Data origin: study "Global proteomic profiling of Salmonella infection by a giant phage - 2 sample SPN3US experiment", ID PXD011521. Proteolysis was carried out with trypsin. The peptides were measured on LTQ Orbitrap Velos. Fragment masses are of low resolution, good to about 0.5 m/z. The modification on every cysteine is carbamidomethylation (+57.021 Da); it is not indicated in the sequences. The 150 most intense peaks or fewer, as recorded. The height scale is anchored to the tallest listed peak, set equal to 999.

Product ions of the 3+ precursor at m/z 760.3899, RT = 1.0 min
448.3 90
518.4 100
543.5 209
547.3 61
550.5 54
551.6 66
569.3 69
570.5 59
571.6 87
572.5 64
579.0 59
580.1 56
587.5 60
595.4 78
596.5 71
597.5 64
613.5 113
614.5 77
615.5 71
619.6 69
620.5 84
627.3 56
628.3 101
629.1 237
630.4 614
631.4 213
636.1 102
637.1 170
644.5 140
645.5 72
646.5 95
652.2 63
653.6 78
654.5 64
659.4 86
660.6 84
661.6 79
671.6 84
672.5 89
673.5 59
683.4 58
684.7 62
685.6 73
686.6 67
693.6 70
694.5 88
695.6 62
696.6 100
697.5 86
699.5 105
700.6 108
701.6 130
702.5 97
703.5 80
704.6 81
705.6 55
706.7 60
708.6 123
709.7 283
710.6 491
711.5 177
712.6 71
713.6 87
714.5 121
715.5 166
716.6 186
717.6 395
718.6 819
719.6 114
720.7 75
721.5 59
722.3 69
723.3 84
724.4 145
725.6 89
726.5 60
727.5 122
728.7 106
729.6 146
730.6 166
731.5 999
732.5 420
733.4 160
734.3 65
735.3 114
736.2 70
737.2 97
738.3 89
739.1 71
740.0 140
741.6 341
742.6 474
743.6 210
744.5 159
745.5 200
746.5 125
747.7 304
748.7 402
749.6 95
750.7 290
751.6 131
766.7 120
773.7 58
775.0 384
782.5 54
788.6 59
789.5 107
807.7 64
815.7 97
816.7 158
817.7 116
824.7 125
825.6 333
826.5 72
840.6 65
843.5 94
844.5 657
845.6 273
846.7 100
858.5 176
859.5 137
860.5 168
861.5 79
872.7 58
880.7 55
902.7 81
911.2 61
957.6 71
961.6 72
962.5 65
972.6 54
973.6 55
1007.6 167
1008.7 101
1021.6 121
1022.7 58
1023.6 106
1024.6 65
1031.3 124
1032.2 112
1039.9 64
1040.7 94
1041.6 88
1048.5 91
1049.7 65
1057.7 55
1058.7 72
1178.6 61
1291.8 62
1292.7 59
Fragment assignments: nothing assigned
What it could be: no peptide assigned